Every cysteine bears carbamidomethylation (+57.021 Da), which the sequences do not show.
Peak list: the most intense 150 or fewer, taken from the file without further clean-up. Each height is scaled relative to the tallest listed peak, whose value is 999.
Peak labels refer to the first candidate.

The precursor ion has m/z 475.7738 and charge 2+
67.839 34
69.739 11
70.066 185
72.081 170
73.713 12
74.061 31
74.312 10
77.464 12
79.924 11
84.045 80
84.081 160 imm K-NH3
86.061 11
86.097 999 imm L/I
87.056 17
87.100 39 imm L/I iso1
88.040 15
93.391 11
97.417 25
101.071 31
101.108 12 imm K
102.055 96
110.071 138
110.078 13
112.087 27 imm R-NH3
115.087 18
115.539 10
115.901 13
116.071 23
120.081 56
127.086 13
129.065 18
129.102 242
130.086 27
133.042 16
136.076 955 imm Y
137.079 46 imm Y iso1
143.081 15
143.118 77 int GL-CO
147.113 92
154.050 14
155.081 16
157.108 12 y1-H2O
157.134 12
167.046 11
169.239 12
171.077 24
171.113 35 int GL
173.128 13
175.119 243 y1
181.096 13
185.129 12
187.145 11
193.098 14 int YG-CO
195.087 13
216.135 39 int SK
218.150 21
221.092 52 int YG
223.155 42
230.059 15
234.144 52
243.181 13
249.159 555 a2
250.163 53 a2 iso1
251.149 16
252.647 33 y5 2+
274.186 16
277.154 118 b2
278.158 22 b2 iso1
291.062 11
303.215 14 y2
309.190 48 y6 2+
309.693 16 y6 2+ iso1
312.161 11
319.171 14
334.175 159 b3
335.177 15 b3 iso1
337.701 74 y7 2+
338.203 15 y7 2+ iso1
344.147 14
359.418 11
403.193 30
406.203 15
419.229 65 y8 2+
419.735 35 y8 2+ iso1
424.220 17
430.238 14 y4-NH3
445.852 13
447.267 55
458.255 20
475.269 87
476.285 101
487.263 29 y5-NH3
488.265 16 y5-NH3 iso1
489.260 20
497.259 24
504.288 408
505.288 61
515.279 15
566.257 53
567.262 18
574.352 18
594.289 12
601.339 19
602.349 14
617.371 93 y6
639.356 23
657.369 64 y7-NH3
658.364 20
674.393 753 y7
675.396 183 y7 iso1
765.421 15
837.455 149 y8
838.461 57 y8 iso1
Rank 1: LYGLGGSKR [0.99]
Formula: C42H71N13O12; Calculated monoisotopic mass: 949.5345 Da; Matched intensity: 65%; Neutral mass: 949.533 Da; Termini: one end was not made by the enzyme

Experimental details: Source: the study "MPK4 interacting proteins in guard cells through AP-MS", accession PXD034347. Sample: Arabidopsis thaliana. Sample conditions: treatment: bait: anti-FLAG immunoprecipitation; extract: anti-FLAG immunoprecipitate. Protein digestion was performed with trypsin. Fragment spectra were generated by HCD and measured on Q Exactive.